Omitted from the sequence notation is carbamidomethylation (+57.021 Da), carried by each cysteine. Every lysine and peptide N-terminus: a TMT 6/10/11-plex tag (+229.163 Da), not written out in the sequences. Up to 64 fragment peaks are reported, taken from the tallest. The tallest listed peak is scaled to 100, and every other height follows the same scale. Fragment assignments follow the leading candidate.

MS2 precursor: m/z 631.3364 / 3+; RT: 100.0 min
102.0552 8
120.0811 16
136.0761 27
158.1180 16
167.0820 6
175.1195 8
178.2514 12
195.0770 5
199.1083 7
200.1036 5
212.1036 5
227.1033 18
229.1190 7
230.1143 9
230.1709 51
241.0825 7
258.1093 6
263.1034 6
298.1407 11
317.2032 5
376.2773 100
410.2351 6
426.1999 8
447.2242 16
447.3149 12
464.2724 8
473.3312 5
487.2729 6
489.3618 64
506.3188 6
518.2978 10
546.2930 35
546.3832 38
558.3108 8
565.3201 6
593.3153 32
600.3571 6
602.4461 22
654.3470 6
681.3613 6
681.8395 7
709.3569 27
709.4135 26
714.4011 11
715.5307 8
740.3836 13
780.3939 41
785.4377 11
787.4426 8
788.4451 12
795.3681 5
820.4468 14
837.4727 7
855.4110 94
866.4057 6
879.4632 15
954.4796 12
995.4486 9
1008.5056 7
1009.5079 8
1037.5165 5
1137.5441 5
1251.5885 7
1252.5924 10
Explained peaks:
- y1 +K, 376.2773
- y2 +L, 489.3618
- y3 +G, 546.3832
- y4 +M[Dioxidation], 709.4135
- y5 +Q, 837.4727
- b1 +S, 317.2032
- b2 +F, 464.2724
- b3 +E, 593.3153
- b4 +F, 740.3836
- b5 +D, 855.4110
- b6 +V, 954.4796
- y5-NH3, 820.4468
- b7-H2O, 1037.5165
- a3, 565.3201
- int(TQ-H2O), 212.1036
- int(TQ), 230.1143
- int(FD), 263.1034
- imm E, 102.0552
- imm F, 120.0811
- intact tag, 230.1709
Peptide: SFEFDVTQM[Dioxidation]GLK (probable)
Mass error: +3.7 ppm; Explained intensity: 52%; Source protein: Electron transfer flavoprotein small subunit (Dhaf_2776, B8FX81); Protein positions: 211-222; Taxon: Desulfitobacterium hafniense; Neutral mass: 1890.987 Da; Stretches of unproven order: none

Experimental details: Sample species: Desulfitobacterium hafniense DCB-2. Conditions of this sample: strain: DCB-2; material: cells; extract: OFF-Gel peptide fraction; fraction: 01. Digestion of the proteins employed trypsin. Fragmentation: HCD; instrument: Orbitrap Fusion Lumos.